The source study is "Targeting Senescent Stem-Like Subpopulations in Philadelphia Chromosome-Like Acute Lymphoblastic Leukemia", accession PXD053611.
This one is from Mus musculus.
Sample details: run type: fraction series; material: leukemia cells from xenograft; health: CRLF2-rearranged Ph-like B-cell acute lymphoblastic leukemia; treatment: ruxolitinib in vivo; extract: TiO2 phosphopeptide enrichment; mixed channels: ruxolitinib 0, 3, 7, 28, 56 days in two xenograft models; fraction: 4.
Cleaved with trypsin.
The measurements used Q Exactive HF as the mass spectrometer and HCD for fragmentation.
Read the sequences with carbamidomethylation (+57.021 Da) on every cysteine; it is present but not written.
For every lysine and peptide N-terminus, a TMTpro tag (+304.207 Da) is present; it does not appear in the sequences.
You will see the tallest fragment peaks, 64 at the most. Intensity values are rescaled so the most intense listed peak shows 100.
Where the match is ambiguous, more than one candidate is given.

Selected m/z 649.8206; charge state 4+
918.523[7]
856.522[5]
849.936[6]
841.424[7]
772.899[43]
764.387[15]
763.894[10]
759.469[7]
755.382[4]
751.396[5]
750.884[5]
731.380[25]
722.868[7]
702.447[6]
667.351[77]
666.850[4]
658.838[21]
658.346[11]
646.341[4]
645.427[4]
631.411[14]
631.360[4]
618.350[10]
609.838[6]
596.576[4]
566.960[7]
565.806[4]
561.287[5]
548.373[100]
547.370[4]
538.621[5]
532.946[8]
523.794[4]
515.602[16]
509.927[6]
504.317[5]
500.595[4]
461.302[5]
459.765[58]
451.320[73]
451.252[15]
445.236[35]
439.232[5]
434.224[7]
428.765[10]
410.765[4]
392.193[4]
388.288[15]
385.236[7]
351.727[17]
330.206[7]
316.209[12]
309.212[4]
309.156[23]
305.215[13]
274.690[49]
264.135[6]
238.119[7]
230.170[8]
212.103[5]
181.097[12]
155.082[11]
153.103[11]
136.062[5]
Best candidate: RRWDQTADQT[+79.9663]PGAT[+79.9663]PK
Conf.: 0.99
Calculated monoisotopic mass: 2595.2493 Da; Matched intensity: 70%; Protein: Splicing factor 3B subunit 1 (Sf3b1, Q99NB9); Position in protein: 198-213; Organism: Mus musculus; Precursor neutral mass: 2595.253 Da; Residues whose order the peaks leave open: R1-R2, W3-D4, T6-A7, T10-T14
Fragment assignments: [(155.082, "internal PG"), (274.690, "y_2++"), (305.215, "tag ion"), (309.212, "b_2++"), (316.209, "y_3-H3PO4++"), (351.727, "y_4-H3PO4++"), (428.765, "y_6-H3PO4++"), (445.236, "b_8+++"), (451.252, "b_4-NH3++"), (451.320, "y_1+"), (459.765, "b_4++"), (523.794, "b_5++"), (548.373, "y_2+"), (565.806, "b_6-NH3++"), (609.838, "b_7++"), (631.411, "y_3-H3PO4+"), (658.346, "b_8-H2O++"), (658.838, "b_8-NH3++"), (667.351, "b_8++"), (702.447, "y_4-H3PO4+"), (722.868, "b_9-NH3++"), (731.380, "b_9++"), (759.469, "y_5-H3PO4+"), (772.899, "b_10-H3PO4++"), (849.936, "b_12-H3PO4++"), (856.522, "y_6-H3PO4+"), (918.523, "b_4+")]